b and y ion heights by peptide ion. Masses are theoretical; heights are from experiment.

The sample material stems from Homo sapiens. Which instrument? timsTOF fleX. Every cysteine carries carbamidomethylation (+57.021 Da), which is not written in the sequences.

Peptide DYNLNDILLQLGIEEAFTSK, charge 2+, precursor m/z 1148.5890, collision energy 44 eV
1614.8374=0.06 <b14>
1561.8835=0.08 <y14>
1485.7948=0.16 <b13>
1448.7996=0.21 <y13>
1372.7107=0.19 <b12>
1335.7155=0.20 <y12>
1315.6892=0.19 <b11>
1222.6313=0.42 <y11>
1202.6052=0.15 <b10>
1094.5729=0.32 <y10>
1074.5466=0.60 <b9>
981.4888=1.00 <y9>
961.4625=0.56 <b8>
924.4673=0.26 <y8>
848.3785=0.28 <b7>
811.3832=0.54 <y7>
735.2944=0.52 <b6>
682.3406=0.37 <y6>
620.2675=0.12 <b5>
553.2980=0.38 <y5>
506.2245=0.62 <b4>
482.2609=0.44 <y4>
393.1405=0.22 <b3>
335.1925=0.26 <y3>
279.0975=0.24 <b2>

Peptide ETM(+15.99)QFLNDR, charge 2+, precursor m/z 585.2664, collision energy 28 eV
939.4353=0.30 <y7>
880.3869=0.30 <b7>
792.3999=0.62 <y6>
766.3440=0.21 <b6>
664.3413=1.00 <y5>
653.2599=0.39 <b5>
517.2729=0.34 <y4>
506.1915=0.25 <b4>
404.1888=0.49 <y3>
378.1329=0.35 <b3>
290.1459=0.32 <y2>

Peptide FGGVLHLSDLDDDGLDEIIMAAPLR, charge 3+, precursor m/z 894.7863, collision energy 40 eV
1554.7434=0.03 <b15>
1441.6594=0.02 <b14>
1413.7406=0.07 <y13>
1384.6379=0.04 <b13>
1298.7137=0.04 <y12>
1269.6110=0.03 <b12>
1241.6923=0.04 <y11>
1161.5859=0.08 <y21++>
1154.5841=0.11 <b11>
1149.5515=0.09 <b22++>
1128.6082=0.10 <y10>
1114.0330=0.11 <b21++>
1078.5144=0.11 <b20++>
1039.5571=0.10 <b10>
1013.5812=0.12 <y9>
1012.9942=0.23 <b19++>
956.4521=0.33 <b18++>
936.4564=0.08 <y17++>
926.4730=0.09 <b9>
899.9102=0.42 <b17++>
884.5386=0.21 <y8>
835.3889=0.18 <b16++>
822.4009=0.10 <y15++>
811.4461=0.02 <b8>
777.8754=0.12 <b15++>
771.4545=1.00 <y7>
764.8875=0.08 <y14++>
724.4141=0.04 <b7>
721.3333=0.08 <b14++>
692.8226=0.05 <b13++>
658.3705=0.87 <y6>
635.3091=0.06 <b12++>
621.3497=0.07 <y11++>
611.3300=0.10 <b6>
577.7957=0.07 <b11++>
564.8077=0.07 <y10++>
527.3300=0.50 <y5>
474.2711=0.02 <b5>
456.2929=0.40 <y4>
386.2309=0.09 <y7++>
385.2558=0.35 <y3>
361.1870=0.04 <b4>
264.1686=0.08 <y5++>

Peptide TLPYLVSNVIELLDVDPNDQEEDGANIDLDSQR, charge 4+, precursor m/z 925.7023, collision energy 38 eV
1332.6027=0.23 <y12>
1300.5834=0.43 <y23++>
1236.0620=0.29 <y22++>
1229.6776=0.43 <b11>
1179.5200=0.66 <y21++>
1122.9780=0.36 <y20++>
1100.6350=0.31 <b10>
1088.5331=0.30 <y10>
1065.4645=0.52 <y19++>
1015.9303=0.37 <y18++>
987.5510=0.22 <b9>
960.4745=0.26 <y8>
958.4169=1.00 <y17++>
888.4825=0.12 <b8>
846.4316=0.36 <y7>
774.4396=0.25 <b7>
733.3475=0.95 <y6>
687.4076=0.51 <b6>
618.3206=0.38 <y5>
602.2836=0.30 <y11++>
588.3392=0.40 <b5>
544.7702=0.53 <y10++>
505.2365=0.65 <y4>
475.2551=0.26 <b4>
390.2096=0.25 <y3>
303.1775=0.31 <y2>

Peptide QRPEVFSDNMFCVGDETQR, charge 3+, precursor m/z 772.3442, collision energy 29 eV
1558.6261=0.11 <y13>
1511.6406=0.16 <b12>
1351.6100=0.09 <b11>
1242.5242=0.03 <y10>
1204.5415=0.20 <b10>
1111.4836=0.15 <y9>
1093.9833=0.17 <y18++>
1073.5011=0.17 <b9>
1070.9568=0.13 <b18++>
1015.9327=0.18 <y17++>
1006.9275=0.26 <b17++>
967.4064=0.16 <y16++>
964.4153=0.70 <y8>
959.4581=0.12 <b8>
956.4036=0.24 <b16++>
902.8851=0.24 <y15++>
891.8823=0.24 <b15++>
853.3509=0.19 <y14++>
844.4312=0.15 <b7>
834.3689=0.23 <b14++>
805.8582=0.54 <b13++>
804.3846=0.44 <y7>
779.8167=0.18 <y13++>
757.3992=0.15 <b6>
756.3239=0.53 <b12++>
736.3007=0.21 <y12++>
705.3162=1.00 <y6>
678.7872=0.12 <y11++>
676.3086=0.42 <b11++>
648.2947=0.31 <y5>
621.7657=0.23 <y10++>
610.3307=0.19 <b5>
602.7744=0.87 <b10++>
556.2455=0.35 <y9++>
537.2542=0.76 <b9++>
533.2678=0.20 <y4>
511.2623=0.26 <b4>
482.7113=0.32 <y8++>
480.2327=0.24 <b8++>
404.2252=0.12 <y3>
402.6960=0.28 <y7++>
303.1775=0.13 <y2>
285.1670=0.17 <b2>

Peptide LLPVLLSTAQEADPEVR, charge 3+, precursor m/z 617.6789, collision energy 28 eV
1428.7329=0.39 <y13>
1315.6488=0.32 <y12>
1202.5648=0.26 <y11>
1115.5327=0.25 <y10>
1014.4850=0.36 <y9>
943.4479=0.26 <y8>
908.5815=0.47 <b9>
837.5444=0.61 <b8>
815.3893=0.70 <y7>
812.9307=0.71 <y15++>
736.4968=0.33 <b7>
714.8701=0.54 <y13++>
686.3468=0.45 <y6>
649.4647=0.58 <b6>
615.3097=0.60 <y5>
601.7860=0.67 <y11++>
536.3807=0.10 <b5>
500.2827=1.00 <y4>
472.2276=0.72 <y8++>
423.2966=0.55 <b4>
408.1983=0.58 <y7++>
403.2299=0.45 <y3>
274.1874=0.59 <y2>

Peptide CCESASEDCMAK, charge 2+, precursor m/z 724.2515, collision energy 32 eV
1301.3901=0.13 <b11>
1287.4650=0.33 <y11>
1230.3530=0.10 <b10>
1127.4343=0.65 <y10>
1099.3125=0.05 <b9>
998.3918=0.81 <y9>
939.2819=0.11 <b8>
911.3597=0.60 <y8>
840.3226=0.86 <y7>
824.2549=0.15 <b7>
753.2906=0.63 <y6>
695.2123=0.19 <b6>
624.2480=0.37 <y5>
608.1803=0.56 <b5>
537.1432=0.53 <b4>
509.2210=0.12 <y4>
450.1112=1.00 <b3>
321.0686=0.31 <b2>